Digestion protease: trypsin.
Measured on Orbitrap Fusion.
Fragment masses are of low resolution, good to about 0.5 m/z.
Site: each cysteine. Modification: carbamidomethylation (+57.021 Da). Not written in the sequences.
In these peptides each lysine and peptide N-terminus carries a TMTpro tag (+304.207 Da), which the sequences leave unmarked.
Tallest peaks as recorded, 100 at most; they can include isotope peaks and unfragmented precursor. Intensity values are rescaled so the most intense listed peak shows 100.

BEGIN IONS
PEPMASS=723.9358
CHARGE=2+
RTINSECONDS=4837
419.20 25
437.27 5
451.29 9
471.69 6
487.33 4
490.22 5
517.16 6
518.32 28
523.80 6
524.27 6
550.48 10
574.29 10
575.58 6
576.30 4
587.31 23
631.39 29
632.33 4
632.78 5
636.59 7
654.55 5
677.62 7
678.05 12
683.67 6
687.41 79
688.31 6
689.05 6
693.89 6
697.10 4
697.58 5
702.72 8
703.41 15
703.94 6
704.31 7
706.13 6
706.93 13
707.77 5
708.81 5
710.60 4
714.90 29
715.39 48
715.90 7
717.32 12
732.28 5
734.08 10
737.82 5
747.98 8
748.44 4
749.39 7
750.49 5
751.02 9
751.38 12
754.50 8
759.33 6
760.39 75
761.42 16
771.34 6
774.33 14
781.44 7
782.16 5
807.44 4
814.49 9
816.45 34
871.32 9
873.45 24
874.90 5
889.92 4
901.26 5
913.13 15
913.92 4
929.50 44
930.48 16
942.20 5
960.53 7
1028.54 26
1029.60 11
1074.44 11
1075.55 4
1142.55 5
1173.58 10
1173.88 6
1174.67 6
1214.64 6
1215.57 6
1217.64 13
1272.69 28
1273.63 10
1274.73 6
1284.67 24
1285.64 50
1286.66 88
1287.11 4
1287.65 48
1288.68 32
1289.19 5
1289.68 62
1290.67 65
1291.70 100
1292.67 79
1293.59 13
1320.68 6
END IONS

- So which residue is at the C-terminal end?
  Arginine, i.e. R.

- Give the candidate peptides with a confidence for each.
  NVLELSNVVR
Estimated confidence: very strong, 99%
Also possible: nothing close

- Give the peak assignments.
  y4+: 487.33
y5+: 574.29
y6+: 687.41
y7+: 816.45
y8+: 929.50
y9+: 1028.54
b1+: 419.20
b2+: 518.32
b3+: 631.39
b4+: 760.39
b5+: 873.45
b6+: 960.53
b7+: 1074.44
b8+: 1173.58
b9+: 1272.69
a2+: 490.22
p-H2O++: 714.90
b3+ isotope: 632.33
y6+ isotope: 688.31
b4+ isotope: 761.42
y8+ isotope: 930.48
y9+ isotope: 1029.60
b7+ isotope: 1075.55
b9+ isotope: 1273.63

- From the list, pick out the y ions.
  y4, y5, y6, y7, y8 and y9.